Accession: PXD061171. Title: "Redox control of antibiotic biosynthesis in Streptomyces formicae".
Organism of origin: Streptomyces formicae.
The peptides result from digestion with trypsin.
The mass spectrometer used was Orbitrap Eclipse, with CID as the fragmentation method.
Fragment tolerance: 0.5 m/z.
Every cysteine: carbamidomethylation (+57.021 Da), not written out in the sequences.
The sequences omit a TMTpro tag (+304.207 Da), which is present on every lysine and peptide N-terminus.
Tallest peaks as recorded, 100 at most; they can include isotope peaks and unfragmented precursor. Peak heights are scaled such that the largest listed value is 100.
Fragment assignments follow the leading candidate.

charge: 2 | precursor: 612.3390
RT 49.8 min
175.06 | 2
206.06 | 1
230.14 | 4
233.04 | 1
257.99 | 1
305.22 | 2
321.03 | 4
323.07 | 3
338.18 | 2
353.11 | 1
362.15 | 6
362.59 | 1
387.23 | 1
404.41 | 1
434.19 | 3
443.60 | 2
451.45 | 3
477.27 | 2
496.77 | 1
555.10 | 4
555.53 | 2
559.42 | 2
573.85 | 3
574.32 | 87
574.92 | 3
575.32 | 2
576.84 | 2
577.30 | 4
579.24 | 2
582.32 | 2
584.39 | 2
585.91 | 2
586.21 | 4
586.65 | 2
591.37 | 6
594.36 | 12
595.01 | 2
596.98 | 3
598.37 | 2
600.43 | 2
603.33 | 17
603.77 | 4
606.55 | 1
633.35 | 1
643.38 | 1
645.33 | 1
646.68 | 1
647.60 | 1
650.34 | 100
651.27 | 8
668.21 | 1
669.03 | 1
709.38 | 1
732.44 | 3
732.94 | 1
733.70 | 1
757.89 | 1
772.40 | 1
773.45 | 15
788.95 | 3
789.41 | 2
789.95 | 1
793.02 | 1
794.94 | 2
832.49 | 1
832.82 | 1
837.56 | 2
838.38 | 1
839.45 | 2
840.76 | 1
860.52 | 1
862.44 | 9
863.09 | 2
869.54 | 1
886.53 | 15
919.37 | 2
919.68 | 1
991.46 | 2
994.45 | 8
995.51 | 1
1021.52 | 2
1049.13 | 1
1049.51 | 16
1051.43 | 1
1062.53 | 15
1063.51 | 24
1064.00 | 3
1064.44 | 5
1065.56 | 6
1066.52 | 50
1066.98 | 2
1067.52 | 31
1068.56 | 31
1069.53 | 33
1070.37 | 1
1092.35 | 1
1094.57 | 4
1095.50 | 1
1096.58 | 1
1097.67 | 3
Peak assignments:
  650.34 y5
  574.32 b3
  603.33 prec-H2O²⁺
  1049.51 b7
  773.45 b5
  886.53 b6
  862.44 y7
  651.27 y5 iso1
  362.15 b1
  434.19 y3-NH3
Call: GPDAQLYR
Conf.: confident
Other contenders: none found
PTMs: only the fixed ones
Elemental formula: C48[13C]7H87N13[15N]2O16
Error: +0.3 ppm
Share of listed intensity explained: 43%
Backbone bonds with an ion: 5 of 7
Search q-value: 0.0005
Protein: Alkaline phosphatase (KY5_2288c, A0A291Q712)
Position in protein: 313-320
Taxon: Streptomyces formicae
Measured neutral mass: 1222.663 Da
Residues the ladder does not order: P2-D3, A4-Q5